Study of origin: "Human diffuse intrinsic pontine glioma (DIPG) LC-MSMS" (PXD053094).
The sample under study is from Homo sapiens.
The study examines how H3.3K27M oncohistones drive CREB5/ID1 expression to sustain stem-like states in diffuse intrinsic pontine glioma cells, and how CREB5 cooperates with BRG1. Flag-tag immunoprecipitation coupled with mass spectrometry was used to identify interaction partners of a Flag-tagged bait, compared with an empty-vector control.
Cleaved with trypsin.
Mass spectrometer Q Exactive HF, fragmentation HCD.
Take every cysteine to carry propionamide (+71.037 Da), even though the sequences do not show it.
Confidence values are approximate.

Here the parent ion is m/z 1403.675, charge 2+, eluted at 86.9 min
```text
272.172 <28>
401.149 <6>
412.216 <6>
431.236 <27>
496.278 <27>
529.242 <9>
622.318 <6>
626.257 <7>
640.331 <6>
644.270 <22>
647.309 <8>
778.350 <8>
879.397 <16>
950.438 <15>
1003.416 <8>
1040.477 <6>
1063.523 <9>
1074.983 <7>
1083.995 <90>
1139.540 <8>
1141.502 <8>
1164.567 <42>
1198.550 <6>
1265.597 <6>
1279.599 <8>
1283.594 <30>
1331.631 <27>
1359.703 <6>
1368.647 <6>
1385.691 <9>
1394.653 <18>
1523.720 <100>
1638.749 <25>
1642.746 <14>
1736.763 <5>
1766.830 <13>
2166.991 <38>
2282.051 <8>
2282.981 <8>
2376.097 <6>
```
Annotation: 431.24: y(3); 647.31: y(5); 778.35: y(6); 879.40: y(7); 950.44: y(8); 1063.52: y(9); 1164.57: y(10); 1279.60: y(11); 1523.72: y(13); 1638.75: y(14); 1766.83: y(15); 2166.99: y(18); 1084.00: y(18)++; 2282.05: y(19); 1141.50: y(19)++; 1331.63: y(23)++; 412.22: b(5); 640.33: b(7); 1040.48: b(10); 1283.59: b(12); 1642.75: b(15); 2376.10: b(22); 529.24: y(4)-NH3; 1074.98: y(18)-H2O++; 622.32: b(7)-H2O; 1265.60: b(12)-H2O; 1394.65: precursor-H2O++; 401.15: PCE internal; 496.28: PGLLD internal; 644.27: PCEKD internal
Putative peptide: GSPGLLDPCEKDPFDTLATMTDQQR - probable, 90%
Monoisotopic mass: 2805.2949 Da
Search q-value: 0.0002
From protein: Zinc finger RNA-binding protein (ZFR, Q96KR1)
Location: 983-1007
Species: Homo sapiens